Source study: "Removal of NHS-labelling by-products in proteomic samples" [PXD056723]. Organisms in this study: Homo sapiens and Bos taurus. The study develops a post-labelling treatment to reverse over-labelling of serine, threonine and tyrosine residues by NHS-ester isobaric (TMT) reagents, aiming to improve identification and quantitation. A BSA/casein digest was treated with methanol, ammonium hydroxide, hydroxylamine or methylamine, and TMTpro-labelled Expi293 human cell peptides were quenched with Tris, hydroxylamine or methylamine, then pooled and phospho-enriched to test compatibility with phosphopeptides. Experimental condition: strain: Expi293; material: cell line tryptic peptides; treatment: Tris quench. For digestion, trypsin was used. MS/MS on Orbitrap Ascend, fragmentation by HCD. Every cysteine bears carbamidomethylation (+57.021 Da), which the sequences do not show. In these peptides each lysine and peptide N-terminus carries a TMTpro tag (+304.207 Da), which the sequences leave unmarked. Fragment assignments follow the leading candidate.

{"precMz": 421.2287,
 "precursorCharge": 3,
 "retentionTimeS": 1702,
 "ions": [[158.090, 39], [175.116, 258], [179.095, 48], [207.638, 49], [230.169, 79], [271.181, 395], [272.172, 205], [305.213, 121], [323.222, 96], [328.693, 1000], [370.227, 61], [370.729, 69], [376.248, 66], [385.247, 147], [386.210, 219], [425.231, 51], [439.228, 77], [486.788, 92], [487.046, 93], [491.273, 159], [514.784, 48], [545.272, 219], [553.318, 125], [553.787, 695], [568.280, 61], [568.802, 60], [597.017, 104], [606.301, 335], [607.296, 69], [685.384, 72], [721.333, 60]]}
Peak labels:
175.12: y1
272.17: y2
385.25: y3
271.18: y4++
328.69: y5++
386.21: y6++
376.25: b1
491.27: b2
606.30: b3
721.33: b4
439.23: b5++
158.09: y1-NH3
305.21: whole tag
Proposed peptide: ADDDRIPR
Assignment confidence: very high, 99%
PTMs: only the fixed ones
Theoretical neutral mass: 1260.6747 Da
Precursor error: -8.3 ppm
Measured neutral mass: 1260.664 Da